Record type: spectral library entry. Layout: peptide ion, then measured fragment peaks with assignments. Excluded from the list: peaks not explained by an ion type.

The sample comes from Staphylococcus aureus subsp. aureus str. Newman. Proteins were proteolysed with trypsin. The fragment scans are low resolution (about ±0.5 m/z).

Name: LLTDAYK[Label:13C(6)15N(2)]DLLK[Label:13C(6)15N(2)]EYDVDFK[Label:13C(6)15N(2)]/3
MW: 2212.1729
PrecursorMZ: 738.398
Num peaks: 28
227.12 2 b2
284.32 3 y2-H2O
302.16 14 y2
328.35 1 b3
417.32 1 y3
514.33 1 b5
516.37 7 y4
591.37 3 y14 3+
643.30 12 y10 2+
645.95 3 b11 2+
657.11 12 y16-H2O 3+
663.05 34 y16 3+
701.00 20 y11 2+ or y17 3+
710.60 10 b12 2+
768.87 4 y12 2+
794.51 8 y6
849.58 23 b14 2+
885.94 15 y14 2+
923.48 12 y7
928.55 10 b8
943.65 22 y15 2+
947.67 10 b16-H2O 2+
956.69 100 b16 2+
994.28 92 y16 2+
1050.48 4 y17 2+
1059.65 4 y8
1154.72 7 b10
1155.77 3 b10 isotope
Confidence: 99%

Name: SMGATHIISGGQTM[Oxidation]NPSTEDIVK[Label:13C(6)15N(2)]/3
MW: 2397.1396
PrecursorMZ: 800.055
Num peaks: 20
505.98 13 y9 2+
612.49 18 b13-H2O 2+
694.75 27 b14 2+
811.51 43 b8
851.21 18 y16 2+
896.56 100 y8
897.53 41 y8 isotope
955.49 15 b10
959.04 9 b19 2+
1010.57 64 y9
1011.60 14 y9 isotope
1012.63 12 b11
1073.41 30 b21 2+
1090.74 33 y21 2+
1122.85 38 b22 2+
1140.68 29 b12
1141.68 14 b12 isotope
1157.75 15 y10
1241.69 10 b13
1258.79 10 y11
Confidence: 99%